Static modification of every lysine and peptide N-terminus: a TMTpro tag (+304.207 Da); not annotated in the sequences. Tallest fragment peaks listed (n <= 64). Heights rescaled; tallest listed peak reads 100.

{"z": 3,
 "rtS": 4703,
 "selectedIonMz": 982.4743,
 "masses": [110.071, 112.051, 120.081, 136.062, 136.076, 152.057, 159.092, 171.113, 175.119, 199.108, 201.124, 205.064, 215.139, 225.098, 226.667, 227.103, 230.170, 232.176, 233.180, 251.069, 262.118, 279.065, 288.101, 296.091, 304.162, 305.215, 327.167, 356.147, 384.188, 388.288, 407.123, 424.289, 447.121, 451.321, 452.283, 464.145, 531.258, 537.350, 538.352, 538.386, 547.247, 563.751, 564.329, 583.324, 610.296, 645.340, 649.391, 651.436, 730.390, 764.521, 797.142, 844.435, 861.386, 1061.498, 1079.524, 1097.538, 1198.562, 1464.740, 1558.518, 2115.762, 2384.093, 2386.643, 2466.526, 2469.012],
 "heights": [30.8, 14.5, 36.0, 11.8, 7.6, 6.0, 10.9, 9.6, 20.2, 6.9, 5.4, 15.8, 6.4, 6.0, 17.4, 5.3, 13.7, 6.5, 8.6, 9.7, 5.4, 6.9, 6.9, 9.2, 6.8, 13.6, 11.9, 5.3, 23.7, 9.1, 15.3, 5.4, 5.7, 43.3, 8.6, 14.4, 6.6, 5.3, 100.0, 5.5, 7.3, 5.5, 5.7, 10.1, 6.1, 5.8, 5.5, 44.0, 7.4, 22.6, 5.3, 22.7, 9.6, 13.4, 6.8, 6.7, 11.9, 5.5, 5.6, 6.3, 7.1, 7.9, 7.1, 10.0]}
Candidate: FMFNIADGGFTELHSLWQNEER - 0.90
Mods: only the fixed ones; Monoisotopic mass: 2944.4139 Da; Mass error: -4.3 ppm; Bond coverage: 10 of 21; Organism: Homo sapiens; Order taken from the database: I5-L13, S15-L16, W17-Q18, N19-E20
Identified fragments: 110.071 H immonium, 120.081 F immonium, 159.092 W immonium, 175.119 y1, 262.118 int(GGF), 304.162 y2, 305.215 intact tag, 424.289 a1, 452.283 b1, 531.258 y8++, 547.247 y4, 583.324 b2, 730.390 b3, 844.435 b4, 861.386 y6, 1061.498 y8, 1198.562 y9

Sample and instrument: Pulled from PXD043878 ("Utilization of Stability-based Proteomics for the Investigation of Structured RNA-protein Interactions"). Species: Homo sapiens. Experimental condition: strain: LNCaP; material: nuclear lysate. The peptides result from digestion with trypsin. Spectra were recorded on Orbitrap Exploris 480 using HCD fragmentation.